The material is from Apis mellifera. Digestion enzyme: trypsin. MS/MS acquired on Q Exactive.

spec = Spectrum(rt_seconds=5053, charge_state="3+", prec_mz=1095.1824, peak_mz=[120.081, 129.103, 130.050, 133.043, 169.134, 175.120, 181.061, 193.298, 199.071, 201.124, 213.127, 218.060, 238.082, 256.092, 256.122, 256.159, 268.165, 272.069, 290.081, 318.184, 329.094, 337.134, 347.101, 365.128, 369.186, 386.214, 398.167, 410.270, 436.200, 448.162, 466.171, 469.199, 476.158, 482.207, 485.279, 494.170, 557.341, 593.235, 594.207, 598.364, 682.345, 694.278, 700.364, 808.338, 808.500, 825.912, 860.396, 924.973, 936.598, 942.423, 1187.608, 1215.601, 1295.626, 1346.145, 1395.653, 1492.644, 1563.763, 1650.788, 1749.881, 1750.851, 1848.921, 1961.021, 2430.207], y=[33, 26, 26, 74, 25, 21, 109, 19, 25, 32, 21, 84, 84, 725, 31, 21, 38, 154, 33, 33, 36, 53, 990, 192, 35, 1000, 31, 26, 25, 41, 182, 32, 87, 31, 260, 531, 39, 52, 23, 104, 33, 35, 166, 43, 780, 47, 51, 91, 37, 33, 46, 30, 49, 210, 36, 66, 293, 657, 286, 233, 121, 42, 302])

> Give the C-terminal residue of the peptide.
It is arginine (R).

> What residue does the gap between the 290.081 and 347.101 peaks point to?
The step is 57.020; glycine (G) has residue mass 57.021 and matches it.

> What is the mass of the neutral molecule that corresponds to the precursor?
3282.525 Da [(m/z − 1.00728) × 3].

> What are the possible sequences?
[Acetyl]-SC[Carbamidomethyl]GFVTC[Carbamidomethyl]GPNEALVVSGC[Carbamidomethyl]C[Carbamidomethyl]YSKPLLVPGGR - very strong

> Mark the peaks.
- 175.120: y1
- 386.214: y4
- 485.279: y5
- 598.364: y6
- 808.500: y8
- 936.598: y9
- 1563.763: y14
- 1650.788: y15
- 825.912: y15^2+
- 1749.881: y16
- 1848.921: y17
- 924.973: y17^2+
- 2430.207: y23
- 1215.601: y23^2+
- 1295.626: y24^2+
- 1346.145: y25^2+
- 130.050: b1
- 290.081: b2
- 347.101: b3
- 494.170: b4
- 593.235: b5
- 694.278: b6
- 369.186: y4-NH3
- 272.069: b2-H2O
- 329.094: b3-H2O
- 476.158: b4-H2O
- 466.171: a4
- 201.124: internal VT
- 218.060: internal C[Carbamidomethyl]G
- 365.128: internal C[Carbamidomethyl]GF
- 398.167: internal GPNE
- 120.081: Imm-F
- 133.043: Imm-C(cam)

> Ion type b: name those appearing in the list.
b1, b2, b3, b4, b5 and b6.

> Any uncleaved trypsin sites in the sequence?
No missed cleavages.

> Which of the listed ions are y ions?
y1, y4, y5, y6, y8, y9, y14, y15, y16, y17, y23, y24 and y25.